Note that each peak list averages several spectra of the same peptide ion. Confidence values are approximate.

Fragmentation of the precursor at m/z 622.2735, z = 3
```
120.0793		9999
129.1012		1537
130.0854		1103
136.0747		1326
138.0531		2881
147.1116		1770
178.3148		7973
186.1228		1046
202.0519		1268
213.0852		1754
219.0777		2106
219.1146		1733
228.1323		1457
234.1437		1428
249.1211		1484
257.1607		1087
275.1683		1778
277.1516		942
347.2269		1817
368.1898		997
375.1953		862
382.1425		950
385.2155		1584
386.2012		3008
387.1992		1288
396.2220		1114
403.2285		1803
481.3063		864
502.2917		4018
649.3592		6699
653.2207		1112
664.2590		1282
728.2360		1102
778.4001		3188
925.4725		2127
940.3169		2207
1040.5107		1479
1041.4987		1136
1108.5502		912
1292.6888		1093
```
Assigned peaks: y_1 at 147.1116 | y_2 at 275.1683 | y_3 at 403.2285 | y_4 at 502.2917 | y_5 at 649.3592 | y_6 at 778.4001 | y_7 at 925.4725 | y_8 at 1040.5107 | b_2 at 219.0777 | b_3 at 382.1425 | b_7 at 728.2360 | b_9 at 940.3169 | y_1-H2O at 129.1012 | y_1-NH3 at 130.0854 | y_2-H2O at 257.1607 | y_3-H2O at 385.2155 | y_3-NH3 at 386.2012 | b_6-H2O at 653.2207 | b_7-CH4SO at 664.2590 | PD internal at 213.0852 | VQ internal at 228.1323 | FVQ internal at 375.1953 | Imm-F at 120.0793 | Imm-Y at 136.0747 | y_3-NH3 iso1 at 387.1992 | y_8 iso1 at 1041.4987
Ranking:
1) AM(ox)YSSDGPDFEFVQQK (99%)
From protein: Protein TraC (traC, P18004) | Protein positions: 820-835 | Protein's organism: Escherichia coli

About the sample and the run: Sample organism: Escherichia coli. The method of fragmentation was HCD.